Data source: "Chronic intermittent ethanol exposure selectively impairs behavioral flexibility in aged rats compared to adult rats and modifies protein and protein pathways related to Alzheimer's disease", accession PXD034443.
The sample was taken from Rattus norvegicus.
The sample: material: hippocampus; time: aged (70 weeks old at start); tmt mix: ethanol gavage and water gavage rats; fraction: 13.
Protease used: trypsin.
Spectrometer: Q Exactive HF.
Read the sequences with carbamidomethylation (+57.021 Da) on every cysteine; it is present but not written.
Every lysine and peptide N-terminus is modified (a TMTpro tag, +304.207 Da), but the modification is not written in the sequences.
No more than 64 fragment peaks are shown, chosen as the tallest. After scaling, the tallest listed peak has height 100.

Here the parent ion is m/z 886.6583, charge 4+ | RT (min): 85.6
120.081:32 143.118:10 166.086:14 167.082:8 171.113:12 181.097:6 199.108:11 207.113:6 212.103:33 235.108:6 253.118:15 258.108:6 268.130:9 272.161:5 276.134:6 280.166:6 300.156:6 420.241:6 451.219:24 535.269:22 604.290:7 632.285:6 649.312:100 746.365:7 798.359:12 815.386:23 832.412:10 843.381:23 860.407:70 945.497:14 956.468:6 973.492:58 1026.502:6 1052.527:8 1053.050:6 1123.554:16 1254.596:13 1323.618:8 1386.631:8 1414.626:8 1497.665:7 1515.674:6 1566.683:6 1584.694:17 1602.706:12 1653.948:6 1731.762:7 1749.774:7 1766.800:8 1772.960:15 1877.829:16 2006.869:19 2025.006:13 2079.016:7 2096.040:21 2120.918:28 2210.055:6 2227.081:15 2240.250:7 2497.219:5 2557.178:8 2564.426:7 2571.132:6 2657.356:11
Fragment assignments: y1 = 166.086; y2 = 253.118; y4 = 451.219; y22 = 2571.132; b1 = 420.241; b2 = 535.269; b3 = 649.312; b4 = 746.365; b5 = 860.407; b6 = 973.492; b15 = 2025.006; b16 = 2096.040; b17 = 2227.081; y2-18 = 235.108; b3-17 = 632.285; b5-17 = 843.381; b6-17 = 956.468; b7-18 = 1052.527; b16-17 = 2079.016; b17-17 = 2210.055; b20-18 = 2557.178; a5 = 832.412; a6 = 945.497; int. PT-28 = 171.113; int. PT-18 = 181.097; int. PT = 199.108; int. NP = 212.103; int. QE = 258.108; int. FQ = 276.134; imm(F) = 120.081
Matches: {"DDNPNLPPFQRPEAEAMCTSFQENPTSF": "high"}
Theoretical neutral mass: 3542.6043 Da | Error: -0.1 ppm | Matched intensity: 63% | Organism: Rattus norvegicus | Precursor neutral mass: 3542.604 Da | Order taken from the database: P7-E15, C18-N24, P25-T26